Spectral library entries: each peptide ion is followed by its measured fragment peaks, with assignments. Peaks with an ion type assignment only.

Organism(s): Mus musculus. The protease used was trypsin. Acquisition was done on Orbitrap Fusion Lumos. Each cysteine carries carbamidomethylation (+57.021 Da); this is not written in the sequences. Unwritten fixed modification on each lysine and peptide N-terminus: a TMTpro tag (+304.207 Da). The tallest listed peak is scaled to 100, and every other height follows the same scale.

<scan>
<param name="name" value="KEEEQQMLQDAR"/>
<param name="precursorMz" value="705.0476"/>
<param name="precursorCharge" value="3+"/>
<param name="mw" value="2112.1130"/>
<mz_array>101.071 112.088 158.093 175.120 229.130 246.157 305.216 489.248 562.830 602.328 626.855 690.885 733.375 756.407 861.435 989.479 1118.542 1252.713 1253.726 1376.607</mz_array>
<intensity_array>5.0 7.0 13.1 23.1 10.7 100.0 18.3 7.3 7.6 4.5 8.5 23.3 7.3 8.1 7.0 20.9 9.1 17.9 26.0 9.3</intensity_array>
<assignment>"immonium Q" "immonium R-NH3" "y1-NH3" "y1" "y2-NH3" "y2" "tag ion" "y4" "b4++" "y5" "b5++" "b6++" "y6" "b7++" "y7" "y8" "y9" "b5" "b5 isotope" "y11"</assignment>
</scan>
Match probability: 0.99

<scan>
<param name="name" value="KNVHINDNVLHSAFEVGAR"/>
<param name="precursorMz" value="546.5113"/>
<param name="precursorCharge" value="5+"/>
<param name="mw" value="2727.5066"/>
<mz_array>110.072 120.081 158.094 175.120 225.100 230.079 251.151 277.120 303.180 305.216 344.121 363.235 400.929 402.249 426.285 438.947 443.190 475.820 477.287 478.244 515.302 531.288 544.352 548.326 600.893 678.357 715.432 749.396 772.448 836.430 955.478 973.491 1086.568</mz_array>
<intensity_array>100.0 9.3 3.6 12.9 3.3 3.5 3.7 2.8 4.5 4.2 3.3 7.5 3.2 12.0 16.8 3.7 2.9 30.0 16.1 2.8 30.0 7.6 19.8 11.1 5.3 14.6 3.7 10.1 7.2 22.8 3.5 10.8 4.1</intensity_array>
<assignment>"immonium H" "immonium F" "y1-NH3" "y1" "int. HS" "int. ND" "int. HI" "int. FE" "y3" "tag ion" "int. NDN" "b4+++" "b5+++" "y4" "b2++" "b6+++" "int. NDNV" "b3++" "b7+++" "y9-H2O++" "b8+++" "y5" "b4++" "b9+++" "b5++" "y6" "b7++" "y7" "b8++" "y8" "y9-H2O" "y9" "y10"</assignment>
</scan>
Match probability: 0.99

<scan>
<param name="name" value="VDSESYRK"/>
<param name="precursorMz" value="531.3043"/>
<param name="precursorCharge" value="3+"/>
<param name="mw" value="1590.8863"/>
<mz_array>102.056 136.077 305.216 376.289 404.285 429.268 451.322 493.785 519.313 537.304 590.399 606.345 707.389 735.383 822.420 840.492 985.489 1188.623</mz_array>
<intensity_array>30.2 76.6 96.5 18.2 22.2 31.8 100.0 17.7 61.7 60.9 37.4 25.0 27.0 44.9 23.7 18.5 18.2 17.7</intensity_array>
<assignment>"immonium E" "immonium Y" "tag ion" "a1" "b1" "y4++" "y1" "y5++" "b2" "y6++" "y2-NH3" "b3" "a4" "b4" "b5" "y4-NH3" "b6" "y7"</assignment>
</scan>
Match probability: 0.99

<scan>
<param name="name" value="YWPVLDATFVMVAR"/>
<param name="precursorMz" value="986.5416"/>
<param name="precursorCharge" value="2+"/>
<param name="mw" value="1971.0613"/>
<mz_array>120.081 136.076 158.092 169.134 175.120 197.130 305.215 310.214 419.232 425.244 440.286 468.279 476.264 575.341 626.365 654.355 722.409 823.450 850.480 894.488 992.501 1009.529 1122.601 1318.723 1504.814</mz_array>
<intensity_array>14.3 6.4 6.0 6.7 38.4 7.5 29.5 8.7 7.0 13.1 51.1 90.1 10.5 7.3 24.8 35.4 11.4 7.8 20.9 100.0 7.7 8.7 16.2 84.3 21.1</intensity_array>
<assignment>"immonium F" "immonium Y" "y1-NH3" "int. PV-CO" "y1" "int. PV" "tag ion" "int. PVL" "int. ATFV" "int. PVLD" "a1" "b1" "y4" "y5" "a2" "b2" "y6" "y7" "b4" "y8" "y9-NH3" "y9" "y10" "y12" "y13"</assignment>
</scan>
Match probability: 0.99